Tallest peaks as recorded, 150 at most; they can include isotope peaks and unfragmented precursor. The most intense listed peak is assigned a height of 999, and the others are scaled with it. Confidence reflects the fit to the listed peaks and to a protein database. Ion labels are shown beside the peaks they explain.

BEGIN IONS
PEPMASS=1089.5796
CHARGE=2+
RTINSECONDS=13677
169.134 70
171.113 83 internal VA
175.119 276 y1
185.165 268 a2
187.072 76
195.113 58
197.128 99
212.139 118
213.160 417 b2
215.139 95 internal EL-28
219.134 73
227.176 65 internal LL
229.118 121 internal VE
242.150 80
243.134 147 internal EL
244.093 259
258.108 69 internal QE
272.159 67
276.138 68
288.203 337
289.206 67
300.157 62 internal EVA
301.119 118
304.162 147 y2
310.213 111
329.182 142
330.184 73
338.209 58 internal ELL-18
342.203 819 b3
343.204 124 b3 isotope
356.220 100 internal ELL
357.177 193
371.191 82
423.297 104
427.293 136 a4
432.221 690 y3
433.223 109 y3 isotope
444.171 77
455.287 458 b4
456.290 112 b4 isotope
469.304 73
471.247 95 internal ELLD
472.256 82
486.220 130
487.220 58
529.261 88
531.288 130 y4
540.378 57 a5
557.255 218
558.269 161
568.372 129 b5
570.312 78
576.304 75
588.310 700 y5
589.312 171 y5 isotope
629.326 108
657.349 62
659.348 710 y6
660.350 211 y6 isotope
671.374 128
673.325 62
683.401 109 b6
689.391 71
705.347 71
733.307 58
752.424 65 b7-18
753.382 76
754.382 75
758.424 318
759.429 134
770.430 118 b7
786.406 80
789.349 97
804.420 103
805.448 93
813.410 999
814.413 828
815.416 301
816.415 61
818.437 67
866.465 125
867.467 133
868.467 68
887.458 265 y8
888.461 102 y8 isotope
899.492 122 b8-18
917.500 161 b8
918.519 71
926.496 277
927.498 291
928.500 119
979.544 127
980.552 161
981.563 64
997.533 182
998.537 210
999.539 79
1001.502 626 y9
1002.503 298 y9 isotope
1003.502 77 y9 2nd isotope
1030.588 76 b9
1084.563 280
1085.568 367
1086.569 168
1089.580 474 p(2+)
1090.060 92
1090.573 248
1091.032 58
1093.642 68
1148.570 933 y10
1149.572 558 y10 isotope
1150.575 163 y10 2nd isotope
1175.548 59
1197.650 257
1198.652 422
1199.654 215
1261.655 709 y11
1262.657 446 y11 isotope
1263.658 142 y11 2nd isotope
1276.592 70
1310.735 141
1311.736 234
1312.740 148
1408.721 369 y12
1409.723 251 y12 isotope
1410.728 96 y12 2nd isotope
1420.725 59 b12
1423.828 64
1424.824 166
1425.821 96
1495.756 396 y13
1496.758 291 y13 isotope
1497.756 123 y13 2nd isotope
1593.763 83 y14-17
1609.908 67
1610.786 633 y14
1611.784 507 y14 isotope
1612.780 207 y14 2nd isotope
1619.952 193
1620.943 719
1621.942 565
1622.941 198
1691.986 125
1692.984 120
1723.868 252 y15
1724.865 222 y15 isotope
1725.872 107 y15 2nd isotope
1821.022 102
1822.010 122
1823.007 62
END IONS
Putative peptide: LVELLDSFLFNEVAGVQER
How sure: very strong, 99%
Calculated mass: 2177.1368 Da
Share of listed intensity explained: 52%
Residues whose order the peaks leave open: L1-V2
Probably mixed in: DAGIEAPVLILSALPSPEDLR (2+, m/z 1088.60): 187.072 is b2 | 244.093 is b3 | 288.203 is y2 | 357.177 is b4 | 486.220 is b5 | 557.255 is b6 | 629.326 is y5 | 753.382 is b8 | 813.410 is y7 | 866.465 is b9 | 926.496 is y8 | 979.544 is b10 | 997.533 is y9 | 1084.563 is y10 | 1197.650 is y11 | 1310.735 is y12

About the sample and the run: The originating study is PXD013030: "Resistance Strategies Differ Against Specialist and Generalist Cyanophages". The proteins underwent trypsin digestion. Instrument: Q Exactive (fragmentation by HCD).